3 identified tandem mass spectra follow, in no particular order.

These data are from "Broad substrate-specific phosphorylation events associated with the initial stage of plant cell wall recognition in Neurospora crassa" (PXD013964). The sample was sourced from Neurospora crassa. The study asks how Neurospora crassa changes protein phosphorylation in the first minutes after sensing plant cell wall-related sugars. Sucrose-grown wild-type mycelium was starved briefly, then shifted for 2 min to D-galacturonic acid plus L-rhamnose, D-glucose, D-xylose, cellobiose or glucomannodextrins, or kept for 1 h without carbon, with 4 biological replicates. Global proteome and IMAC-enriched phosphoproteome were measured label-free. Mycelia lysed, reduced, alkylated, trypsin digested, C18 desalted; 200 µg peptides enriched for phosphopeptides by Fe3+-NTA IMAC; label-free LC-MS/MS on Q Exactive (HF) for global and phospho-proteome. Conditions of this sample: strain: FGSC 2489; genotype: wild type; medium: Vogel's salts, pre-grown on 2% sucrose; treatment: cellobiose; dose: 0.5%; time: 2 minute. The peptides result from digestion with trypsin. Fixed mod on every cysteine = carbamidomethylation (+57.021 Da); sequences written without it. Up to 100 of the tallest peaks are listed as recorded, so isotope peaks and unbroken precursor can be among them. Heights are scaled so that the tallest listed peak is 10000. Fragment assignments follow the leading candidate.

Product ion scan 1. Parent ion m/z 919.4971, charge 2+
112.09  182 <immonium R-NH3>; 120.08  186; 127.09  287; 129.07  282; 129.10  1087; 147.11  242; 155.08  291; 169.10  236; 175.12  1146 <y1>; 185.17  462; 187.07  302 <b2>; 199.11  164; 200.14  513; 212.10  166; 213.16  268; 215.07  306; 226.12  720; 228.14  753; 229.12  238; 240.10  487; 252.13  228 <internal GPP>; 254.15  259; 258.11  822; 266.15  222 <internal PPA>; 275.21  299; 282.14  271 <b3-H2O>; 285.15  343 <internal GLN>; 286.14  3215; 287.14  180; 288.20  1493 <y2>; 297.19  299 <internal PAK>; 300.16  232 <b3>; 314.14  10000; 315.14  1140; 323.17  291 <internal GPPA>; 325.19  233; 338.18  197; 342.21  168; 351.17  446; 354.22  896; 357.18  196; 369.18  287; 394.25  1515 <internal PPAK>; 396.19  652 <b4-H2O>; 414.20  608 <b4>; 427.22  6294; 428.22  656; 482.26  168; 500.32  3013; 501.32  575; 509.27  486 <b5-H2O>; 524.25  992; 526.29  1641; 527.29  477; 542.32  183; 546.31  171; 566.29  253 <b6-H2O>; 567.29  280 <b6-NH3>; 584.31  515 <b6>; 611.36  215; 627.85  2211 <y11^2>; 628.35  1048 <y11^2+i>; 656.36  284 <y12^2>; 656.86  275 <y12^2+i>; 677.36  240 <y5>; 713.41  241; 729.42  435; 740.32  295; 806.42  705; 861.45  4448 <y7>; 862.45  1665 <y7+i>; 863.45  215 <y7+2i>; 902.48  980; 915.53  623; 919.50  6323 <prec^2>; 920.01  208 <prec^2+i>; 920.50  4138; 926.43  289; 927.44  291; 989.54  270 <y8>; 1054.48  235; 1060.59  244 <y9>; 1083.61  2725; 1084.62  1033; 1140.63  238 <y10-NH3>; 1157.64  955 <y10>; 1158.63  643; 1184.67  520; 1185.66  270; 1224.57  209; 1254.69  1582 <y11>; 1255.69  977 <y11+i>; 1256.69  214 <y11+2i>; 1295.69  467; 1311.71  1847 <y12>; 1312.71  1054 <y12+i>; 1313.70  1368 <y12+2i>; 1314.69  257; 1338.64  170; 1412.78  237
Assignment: EGLNLGPPAKPSPYEIR
Reliability: confident
Modified residues: none; Calculated mass: 1836.9734 Da

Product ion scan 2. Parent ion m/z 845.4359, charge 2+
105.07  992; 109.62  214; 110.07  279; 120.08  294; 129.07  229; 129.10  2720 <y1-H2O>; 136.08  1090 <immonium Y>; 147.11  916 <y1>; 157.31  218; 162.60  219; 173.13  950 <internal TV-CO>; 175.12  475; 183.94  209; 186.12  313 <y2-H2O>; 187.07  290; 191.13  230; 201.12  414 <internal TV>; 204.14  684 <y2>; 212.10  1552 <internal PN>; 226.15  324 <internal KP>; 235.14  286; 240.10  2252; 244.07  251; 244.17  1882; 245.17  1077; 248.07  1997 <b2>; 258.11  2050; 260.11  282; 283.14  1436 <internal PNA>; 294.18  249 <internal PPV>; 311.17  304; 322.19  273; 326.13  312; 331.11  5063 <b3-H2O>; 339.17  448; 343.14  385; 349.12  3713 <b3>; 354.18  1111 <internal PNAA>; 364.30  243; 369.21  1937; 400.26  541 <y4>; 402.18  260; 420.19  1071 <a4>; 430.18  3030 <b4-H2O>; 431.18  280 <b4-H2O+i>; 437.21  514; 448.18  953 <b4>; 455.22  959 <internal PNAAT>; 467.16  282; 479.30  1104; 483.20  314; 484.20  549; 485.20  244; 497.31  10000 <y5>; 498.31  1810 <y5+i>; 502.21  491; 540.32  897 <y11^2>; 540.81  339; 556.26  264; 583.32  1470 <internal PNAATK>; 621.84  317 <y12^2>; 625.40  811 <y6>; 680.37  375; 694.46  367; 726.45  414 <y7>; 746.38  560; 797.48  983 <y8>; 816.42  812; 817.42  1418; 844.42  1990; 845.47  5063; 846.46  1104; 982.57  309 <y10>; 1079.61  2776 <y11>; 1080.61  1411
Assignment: SCTVYPNAATKPPVGK
Reliability: confident
Modified residues: only the fixed ones; Calculated mass: 1688.8556 Da

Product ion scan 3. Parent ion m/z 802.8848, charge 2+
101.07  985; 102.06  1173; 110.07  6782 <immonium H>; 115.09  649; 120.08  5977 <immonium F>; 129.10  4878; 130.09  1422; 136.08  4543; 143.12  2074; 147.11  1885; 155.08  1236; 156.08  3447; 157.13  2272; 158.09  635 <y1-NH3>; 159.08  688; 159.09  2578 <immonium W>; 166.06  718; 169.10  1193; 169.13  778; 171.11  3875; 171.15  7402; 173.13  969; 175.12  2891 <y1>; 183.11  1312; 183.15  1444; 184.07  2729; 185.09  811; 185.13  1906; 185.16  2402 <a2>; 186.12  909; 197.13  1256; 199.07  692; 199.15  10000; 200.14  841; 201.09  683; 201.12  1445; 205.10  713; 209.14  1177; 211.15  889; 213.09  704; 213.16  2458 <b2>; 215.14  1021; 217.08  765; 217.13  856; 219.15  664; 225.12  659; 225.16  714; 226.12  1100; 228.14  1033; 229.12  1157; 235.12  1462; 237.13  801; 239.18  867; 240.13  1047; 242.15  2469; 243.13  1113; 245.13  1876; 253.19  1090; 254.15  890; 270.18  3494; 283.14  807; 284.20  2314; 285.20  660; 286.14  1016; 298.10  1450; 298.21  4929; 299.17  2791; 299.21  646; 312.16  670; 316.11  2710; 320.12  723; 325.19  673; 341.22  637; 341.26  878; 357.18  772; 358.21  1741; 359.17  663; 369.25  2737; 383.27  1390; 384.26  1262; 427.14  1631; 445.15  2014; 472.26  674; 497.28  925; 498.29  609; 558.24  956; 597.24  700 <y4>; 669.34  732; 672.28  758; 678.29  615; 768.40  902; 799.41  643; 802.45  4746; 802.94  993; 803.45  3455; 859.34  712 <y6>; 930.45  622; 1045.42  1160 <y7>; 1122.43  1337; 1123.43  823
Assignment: IVLPHWFDDCFR
Reliability: probable
Modified residues: only the fixed ones; Calculated mass: 1603.7606 Da